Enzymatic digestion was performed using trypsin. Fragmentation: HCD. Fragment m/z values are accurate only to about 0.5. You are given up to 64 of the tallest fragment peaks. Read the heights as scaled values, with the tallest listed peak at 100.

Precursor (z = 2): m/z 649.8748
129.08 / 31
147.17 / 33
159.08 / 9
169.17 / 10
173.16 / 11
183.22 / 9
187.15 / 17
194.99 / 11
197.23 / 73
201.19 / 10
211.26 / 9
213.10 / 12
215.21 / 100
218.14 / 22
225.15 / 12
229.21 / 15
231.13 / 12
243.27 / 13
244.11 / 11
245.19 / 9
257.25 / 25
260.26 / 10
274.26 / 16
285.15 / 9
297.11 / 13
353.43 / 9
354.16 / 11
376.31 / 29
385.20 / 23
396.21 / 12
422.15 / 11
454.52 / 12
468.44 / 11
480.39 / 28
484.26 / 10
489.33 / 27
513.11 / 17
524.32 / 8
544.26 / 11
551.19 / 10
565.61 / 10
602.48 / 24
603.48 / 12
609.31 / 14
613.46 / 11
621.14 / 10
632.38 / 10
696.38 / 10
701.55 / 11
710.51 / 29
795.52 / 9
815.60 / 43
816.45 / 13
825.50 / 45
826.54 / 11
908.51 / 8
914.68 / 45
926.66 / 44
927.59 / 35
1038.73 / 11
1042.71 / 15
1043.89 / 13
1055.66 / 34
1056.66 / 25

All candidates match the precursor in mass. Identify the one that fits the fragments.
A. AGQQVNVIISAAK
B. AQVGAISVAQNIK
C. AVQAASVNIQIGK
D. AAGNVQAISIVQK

It is A, AGQQVNVIISAAK. For the b and y ions, the match counts are 13 for A, 2 for B, 1 for C and 1 for D.

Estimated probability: 0.99
Marked peaks: 129.08 [b_2], 147.17 [y_1], 201.19 [y_2-NH3], 218.14 [y_2], 229.21 [a_3], 257.25 [b_3], 376.31 [y_4], 385.20 [b_4], 484.26 [b_5], 489.33 [y_5], 602.48 [y_6], 603.48 [y_6 iso1], 701.55 [y_7], 815.60 [y_8], 816.45 [y_8 iso1], 914.68 [y_9], 1042.71 [y_10]